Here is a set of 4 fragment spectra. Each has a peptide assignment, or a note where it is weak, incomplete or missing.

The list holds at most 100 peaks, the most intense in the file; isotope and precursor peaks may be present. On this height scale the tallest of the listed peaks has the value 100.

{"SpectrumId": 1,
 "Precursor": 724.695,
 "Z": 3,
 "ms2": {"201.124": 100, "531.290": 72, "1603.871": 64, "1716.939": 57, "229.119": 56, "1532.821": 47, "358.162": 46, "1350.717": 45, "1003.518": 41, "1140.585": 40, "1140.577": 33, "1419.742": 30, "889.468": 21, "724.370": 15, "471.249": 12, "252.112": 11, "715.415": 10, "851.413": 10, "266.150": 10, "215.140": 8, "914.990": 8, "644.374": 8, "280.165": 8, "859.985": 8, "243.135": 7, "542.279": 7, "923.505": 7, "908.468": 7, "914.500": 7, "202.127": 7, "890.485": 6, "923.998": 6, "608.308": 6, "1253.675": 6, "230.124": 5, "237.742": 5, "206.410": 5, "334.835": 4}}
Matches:
#1 DLELALS(+79.97)PIHNSSALPTTGR [99%]
PTMs: phosphorylation on S7; Molecular formula: C90H151N26O34P; Bonds covered: 12 of 19; Protein's organism: Homo sapiens
Explained peaks:
201.124 a2+
531.290 y5+
1603.871 y16-H3PO4+
1716.939 y17-H3PO4+
229.119 b2+
1532.821 y15-H3PO4+
358.162 b3+
1350.717 y13+
1003.518 y10+
1140.577 y11+
1419.742 y14-H3PO4+
889.468 y9+
471.249 b4+
252.112 int(HN)
715.415 y7+
851.413 y16++
266.150 y5++
215.140 int(LE-CO)
644.374 y6+
243.135 int(LE)
542.279 b5+
923.505 y18-H3PO4++
202.127 a2+ isotope
1253.675 y12+
230.124 b2+ isotope

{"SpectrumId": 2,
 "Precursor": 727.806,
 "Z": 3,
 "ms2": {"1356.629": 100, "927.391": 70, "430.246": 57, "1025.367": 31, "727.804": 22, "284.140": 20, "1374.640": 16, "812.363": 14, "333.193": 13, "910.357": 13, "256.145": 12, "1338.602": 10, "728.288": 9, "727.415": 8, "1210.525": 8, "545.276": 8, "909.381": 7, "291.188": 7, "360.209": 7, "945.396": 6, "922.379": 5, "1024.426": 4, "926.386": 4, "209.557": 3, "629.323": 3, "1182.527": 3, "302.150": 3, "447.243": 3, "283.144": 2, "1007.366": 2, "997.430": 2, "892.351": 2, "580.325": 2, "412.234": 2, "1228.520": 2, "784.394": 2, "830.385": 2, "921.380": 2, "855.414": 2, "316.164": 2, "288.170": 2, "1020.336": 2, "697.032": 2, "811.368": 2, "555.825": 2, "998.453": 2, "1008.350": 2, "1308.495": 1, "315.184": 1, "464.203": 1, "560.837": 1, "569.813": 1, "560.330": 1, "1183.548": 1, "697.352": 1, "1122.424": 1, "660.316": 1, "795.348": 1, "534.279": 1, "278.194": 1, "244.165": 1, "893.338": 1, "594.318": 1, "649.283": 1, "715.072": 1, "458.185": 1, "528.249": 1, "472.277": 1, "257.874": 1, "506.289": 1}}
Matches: no peptide assigned

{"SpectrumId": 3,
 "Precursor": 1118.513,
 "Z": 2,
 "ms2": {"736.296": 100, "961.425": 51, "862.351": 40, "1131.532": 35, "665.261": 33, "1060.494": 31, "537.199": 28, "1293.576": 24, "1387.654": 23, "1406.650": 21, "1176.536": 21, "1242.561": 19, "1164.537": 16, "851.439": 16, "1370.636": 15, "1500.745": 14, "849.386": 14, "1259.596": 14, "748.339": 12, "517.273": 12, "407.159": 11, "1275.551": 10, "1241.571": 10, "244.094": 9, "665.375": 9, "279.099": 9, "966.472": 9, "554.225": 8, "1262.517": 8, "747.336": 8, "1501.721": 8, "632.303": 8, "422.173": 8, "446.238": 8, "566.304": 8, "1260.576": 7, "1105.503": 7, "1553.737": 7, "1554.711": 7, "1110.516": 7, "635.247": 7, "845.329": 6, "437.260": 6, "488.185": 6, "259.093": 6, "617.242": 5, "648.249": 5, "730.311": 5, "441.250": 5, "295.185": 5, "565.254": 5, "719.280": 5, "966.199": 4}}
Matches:
#1 (-17.03)-QFYDQALQQAVVDDDANNAK [99%]
PTMs: cyclisation to pyroglutamate on the N-terminus; Molecular formula: C96H142N26O36; Bonds covered: 14 of 19; Protein's organism: Homo sapiens
Explained peaks:
736.296 b6+
961.425 y9+
862.351 y8+
1131.532 y11+
665.261 b5+
1060.494 y10+
537.199 b4+
1387.654 y13+
1176.536 b10+
1242.561 y12-NH3+
1370.636 y13-NH3+
1500.745 y14+
849.386 b7+
1259.596 y12+
517.273 y5+
407.159 int(YDQ)
1241.571 y12-H2O+
244.094 int(DQ)
279.099 int(YD)
554.225 int(FYDQ)
747.336 y7+
632.303 y6+
422.173 b3+
446.238 y4+
1105.503 b9+
845.329 y8-NH3+
730.311 y7-NH3+
441.250 int(QALQ)
719.280 b6-NH3+

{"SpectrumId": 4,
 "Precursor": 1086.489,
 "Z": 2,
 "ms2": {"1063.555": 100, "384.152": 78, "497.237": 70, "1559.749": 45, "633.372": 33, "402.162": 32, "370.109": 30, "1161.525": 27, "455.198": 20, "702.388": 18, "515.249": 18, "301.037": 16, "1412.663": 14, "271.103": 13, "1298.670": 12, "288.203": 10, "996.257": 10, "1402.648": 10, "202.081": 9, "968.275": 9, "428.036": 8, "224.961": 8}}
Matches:
#1 (+42.01)-ASNSIFDSFPTYS(+79.97)PTFIR [90%]
PTMs: acetylation on the N-terminus and phosphorylation on S13; Molecular formula: C97H139N22O33P; Bonds covered: 5 of 17; Protein's organism: Homo sapiens
Explained peaks:
1063.555 y9-H3PO4+
384.152 b4-H2O+
497.237 b5-H2O+
1559.749 y13-H3PO4+
633.372 y5+
402.162 b4+
1161.525 y9+
702.388 y6-H3PO4+
515.249 b5+
288.203 y2+
202.081 int(SN)

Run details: Organism: Homo sapiens. The study asks why CD22BBz CAR T-cells respond poorly to antigen-low leukemia, using SILAC phosphoproteomics. CD22BBz CAR Jurkat cells were co-incubated for 15 minutes with NALM6 cells expressing wild-type or low CD22. Heavy and light CAR-Jurkat cells were mixed per replicate, with label-flip in two of four replicates. The digestion used trypsin. The instrument in this experiment was Q Exactive HF-X. Fragments with a clear isotope pattern were recalculated as singly charged ions.